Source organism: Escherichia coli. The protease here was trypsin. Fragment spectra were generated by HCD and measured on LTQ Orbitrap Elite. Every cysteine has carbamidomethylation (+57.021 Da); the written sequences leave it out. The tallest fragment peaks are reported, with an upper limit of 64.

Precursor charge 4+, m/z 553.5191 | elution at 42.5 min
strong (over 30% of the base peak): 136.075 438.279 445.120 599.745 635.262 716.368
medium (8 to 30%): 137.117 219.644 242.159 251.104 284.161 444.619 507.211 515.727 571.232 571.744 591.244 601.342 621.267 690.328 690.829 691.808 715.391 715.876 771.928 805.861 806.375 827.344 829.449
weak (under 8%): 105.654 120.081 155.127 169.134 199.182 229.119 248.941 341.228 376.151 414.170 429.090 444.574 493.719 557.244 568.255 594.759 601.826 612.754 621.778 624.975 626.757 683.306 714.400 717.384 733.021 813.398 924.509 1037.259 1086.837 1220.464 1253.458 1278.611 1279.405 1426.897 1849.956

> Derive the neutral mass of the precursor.
A neutral mass of 2210.047 Da follows from (m/z − 1.00728) × 4.

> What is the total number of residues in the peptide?
The peptide has 18 residues.

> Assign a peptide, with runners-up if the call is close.
M[+15.9949]YQHHNWQGALLDYPVSK[+8.0142]
Posterior probability: 0.95

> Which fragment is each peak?
635.262: b10^2, 599.745: b9^2, 716.368: y6, 438.279: y4, 136.075: Y immonium, 242.159: y2, 601.342: y5, 691.808: b11^2, 571.232: b8^2, 829.449: y7, 805.861: b13^2, 219.644: y4^2, 507.211: b7^2, 137.117: y1-H2O, 284.161: internal-PVS, 155.127: y1, 229.119: internal-LD, 626.757: b10-NH3^2, 414.170: b6^2, 376.151: internal-DYP, 341.228: y3